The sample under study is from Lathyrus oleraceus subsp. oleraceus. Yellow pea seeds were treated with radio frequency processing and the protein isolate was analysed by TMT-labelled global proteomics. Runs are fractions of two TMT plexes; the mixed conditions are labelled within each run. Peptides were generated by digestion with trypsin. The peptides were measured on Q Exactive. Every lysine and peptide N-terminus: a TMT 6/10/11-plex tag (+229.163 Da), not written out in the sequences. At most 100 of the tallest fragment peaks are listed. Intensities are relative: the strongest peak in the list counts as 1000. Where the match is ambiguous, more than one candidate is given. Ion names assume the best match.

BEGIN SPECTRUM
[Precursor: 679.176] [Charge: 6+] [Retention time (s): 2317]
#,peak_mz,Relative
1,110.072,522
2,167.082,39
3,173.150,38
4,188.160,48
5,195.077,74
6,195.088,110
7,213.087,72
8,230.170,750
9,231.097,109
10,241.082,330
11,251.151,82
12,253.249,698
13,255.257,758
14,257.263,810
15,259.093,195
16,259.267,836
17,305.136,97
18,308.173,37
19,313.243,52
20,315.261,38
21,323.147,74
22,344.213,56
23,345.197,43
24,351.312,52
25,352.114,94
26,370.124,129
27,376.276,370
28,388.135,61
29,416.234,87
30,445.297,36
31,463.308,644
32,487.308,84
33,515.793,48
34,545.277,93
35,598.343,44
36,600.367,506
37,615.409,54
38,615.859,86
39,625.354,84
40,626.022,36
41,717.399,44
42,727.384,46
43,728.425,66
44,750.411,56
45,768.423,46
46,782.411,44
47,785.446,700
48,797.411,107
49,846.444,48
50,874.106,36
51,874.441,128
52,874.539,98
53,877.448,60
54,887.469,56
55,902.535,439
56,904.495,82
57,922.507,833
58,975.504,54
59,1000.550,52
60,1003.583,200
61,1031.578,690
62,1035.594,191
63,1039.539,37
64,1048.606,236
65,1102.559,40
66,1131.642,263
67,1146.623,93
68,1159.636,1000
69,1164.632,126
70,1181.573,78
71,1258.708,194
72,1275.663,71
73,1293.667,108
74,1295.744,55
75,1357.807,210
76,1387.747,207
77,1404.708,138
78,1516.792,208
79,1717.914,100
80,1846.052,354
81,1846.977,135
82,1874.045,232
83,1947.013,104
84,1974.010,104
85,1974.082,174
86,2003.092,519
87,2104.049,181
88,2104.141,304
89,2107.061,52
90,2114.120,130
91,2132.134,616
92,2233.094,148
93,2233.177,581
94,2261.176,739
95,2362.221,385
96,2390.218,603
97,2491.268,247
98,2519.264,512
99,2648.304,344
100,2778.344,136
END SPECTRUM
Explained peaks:
- 376.276: y1 +K
- 463.308: y2 +S
- 600.367: y3 +H
- 728.425: y4 +Q
- 785.446: y5 +G
- 922.507: y6 +H
- 308.173: y6 3+
- 1035.594: y7 +I
- 1164.632: y8 +E
- 1293.667: y9 +E
- 416.234: b2 +GE
- 545.277: b3 +E
- 902.535: b4 +K
- 1031.578: b5 +E
- 1159.636: b6 +Q
- 1258.708: b7 +V
- 1387.747: b8 +E
- 1516.792: b9 +E
- 1874.045: b10 +K
- 625.354: b10 3+
- 2003.092: b11 +E
- 2132.134: b12 +E
- 2261.176: b13 +E
- 2390.218: b14 +E
- 797.411: b14 3+
- 2519.264: b15 +E
- 2648.304: b16 +E
- 445.297: y2-H2O
- 768.423: y5-NH3
- 904.495: y6-H2O
- 1146.623: y8-H2O
- 1275.663: y9-H2O
- 1404.708: y10-H2O
- 2114.120: b12-H2O
- 874.539: a4
- 1003.583: a5
- 1131.642: a6
- 1846.052: a10
- 2104.141: a12
- 2233.177: a13
- 2362.221: a14
- 2491.268: a15
- 195.088: int(HG)
- 231.097: int(EE-CO)
- 241.082: int(EE-H2O)
- 251.151: int(IH)
- 259.093: int(EE)
- 323.147: int(HGQ)
- 370.124: int(EEE-H2O)
- 388.135: int(EEE)
- 487.308: int(EK)
- 110.072: immonium H
- 230.170: whole tag
Top hit: GEEKEQVEEKEEEEEEEEEIHGQHSK - confident, 99%
Formula: C160[13C]16H277N39[15N]4O66
Matched intensity: 71%
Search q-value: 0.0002
Neutral mass: 4069.012 Da
Order taken from the database: G1-E2